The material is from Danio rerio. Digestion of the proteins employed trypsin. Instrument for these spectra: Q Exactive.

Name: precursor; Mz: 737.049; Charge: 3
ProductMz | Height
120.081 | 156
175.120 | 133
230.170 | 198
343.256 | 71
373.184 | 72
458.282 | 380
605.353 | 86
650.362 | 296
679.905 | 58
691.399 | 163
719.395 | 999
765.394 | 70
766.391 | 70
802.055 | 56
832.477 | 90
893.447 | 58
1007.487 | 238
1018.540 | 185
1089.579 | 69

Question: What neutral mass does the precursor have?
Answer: 2208.125 Da, obtained as 3 × (m/z − 1.00728).

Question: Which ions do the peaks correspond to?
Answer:
y1 +R	175.120
y5	650.362
y6 +D	765.394
y7 +Q	893.447
y8 +N	1007.487
b1 +(tmt)-L	343.256
b2 +D	458.282
b3 +F	605.353
b4 +N	719.395
b5 +L	832.477
b7 +AD	1018.540
b8 +A	1089.579
y3-NH3	373.184
a4	691.399
immonium F	120.081
intact tag	230.170

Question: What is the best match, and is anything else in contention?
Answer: (tmt)-LDFNLADAINQDFLNTR, high, 99%